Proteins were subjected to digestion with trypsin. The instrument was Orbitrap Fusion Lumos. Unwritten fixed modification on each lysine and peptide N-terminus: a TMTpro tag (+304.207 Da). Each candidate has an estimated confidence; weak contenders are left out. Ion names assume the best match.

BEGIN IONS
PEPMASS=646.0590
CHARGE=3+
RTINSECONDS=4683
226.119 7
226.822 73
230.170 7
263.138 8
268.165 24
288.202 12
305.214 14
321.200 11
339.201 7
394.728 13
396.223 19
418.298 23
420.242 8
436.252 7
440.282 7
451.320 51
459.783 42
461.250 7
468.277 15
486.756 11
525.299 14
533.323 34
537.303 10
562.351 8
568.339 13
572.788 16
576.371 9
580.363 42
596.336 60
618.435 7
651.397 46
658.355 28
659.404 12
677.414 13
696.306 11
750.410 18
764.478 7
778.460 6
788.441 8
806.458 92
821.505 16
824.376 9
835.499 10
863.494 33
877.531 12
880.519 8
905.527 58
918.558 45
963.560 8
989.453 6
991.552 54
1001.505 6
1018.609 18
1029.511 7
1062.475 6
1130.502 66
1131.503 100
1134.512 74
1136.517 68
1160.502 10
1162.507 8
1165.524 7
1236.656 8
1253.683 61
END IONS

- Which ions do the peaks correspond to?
  y1: 451.320
y2: 580.363
y3: 651.397
y4: 764.478
y5: 821.505
y6: 918.558
y6++: 459.783
b1: 418.298
b3: 576.371
b4: 677.414
b5: 806.458
b6: 905.527
b7: 1018.609
y2-H2O: 562.351
b4-H2O: 659.404
b5-H2O: 788.441
a5: 778.460
a6: 877.531
int IPG: 268.165
int PGLA: 339.201
cleaved tag: 305.214

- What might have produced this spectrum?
  IGTTEVIPGLAEK (confident)